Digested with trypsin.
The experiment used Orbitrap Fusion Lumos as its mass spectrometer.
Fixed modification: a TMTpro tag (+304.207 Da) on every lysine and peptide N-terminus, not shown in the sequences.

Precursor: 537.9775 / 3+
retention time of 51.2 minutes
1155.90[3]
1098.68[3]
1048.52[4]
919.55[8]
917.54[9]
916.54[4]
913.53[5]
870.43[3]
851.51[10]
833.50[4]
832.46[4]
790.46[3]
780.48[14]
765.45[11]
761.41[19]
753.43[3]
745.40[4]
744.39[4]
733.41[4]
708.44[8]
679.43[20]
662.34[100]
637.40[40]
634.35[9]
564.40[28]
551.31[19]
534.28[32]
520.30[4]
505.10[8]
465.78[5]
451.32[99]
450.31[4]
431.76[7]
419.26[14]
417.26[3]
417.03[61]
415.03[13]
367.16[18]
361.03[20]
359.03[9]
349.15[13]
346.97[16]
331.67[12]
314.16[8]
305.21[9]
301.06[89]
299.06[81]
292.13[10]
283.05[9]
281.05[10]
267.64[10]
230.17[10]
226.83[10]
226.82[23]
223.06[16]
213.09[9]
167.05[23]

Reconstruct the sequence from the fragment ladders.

Precursor m/z = 537.9775, charge = 3+, neutral mass = 1610.911 Da.

From a start of water plus a proton (19.018), the y ions read from the C-terminal end:
y1 451.32: +432.30 = K(+304.21)
y2 564.40: +113.08 = L/I
y3 679.43: +115.03 = D
y4 780.48: +101.05 = T
y5 851.51: +71.03 = A
From the final y ion to the full peptide (MH+): 760.41 = residues left unassigned

b fragments, read from the N-terminus, starting with one proton (1.007):
b1 419.26: +418.25 = N with the terminal +304.21
b2 534.28: +115.02 = D
b3 662.34: +128.06 = Q
b4 761.41: +99.07 = V
b? 1048.52: +287.11 = a gap that could be T + W
Whole peptide (MH+, less water) minus the last b ion: 545.39 = a gap that could be K(+304.21) + L/I

The match is the peptide NDQVATDLK. Its calculated mass is 1610.912 Da. Telling L from I takes more than these masses.

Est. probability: 99%
Annotated peaks:
451.32 → y1+ +K
564.40 → y2+ +L
679.43 → y3+ +D
780.48 → y4+ +T
851.51 → y5+ +A
419.26 → b1+ +N
534.28 → b2+ +D
662.34 → b3+ +Q
761.41 → b4+ +V
1048.52 → b7+ +ATD
833.50 → y5-H2O+
417.26 → y5-H2O++
744.39 → b4-NH3+
634.35 → a3+
733.41 → a4+
305.21 → whole tag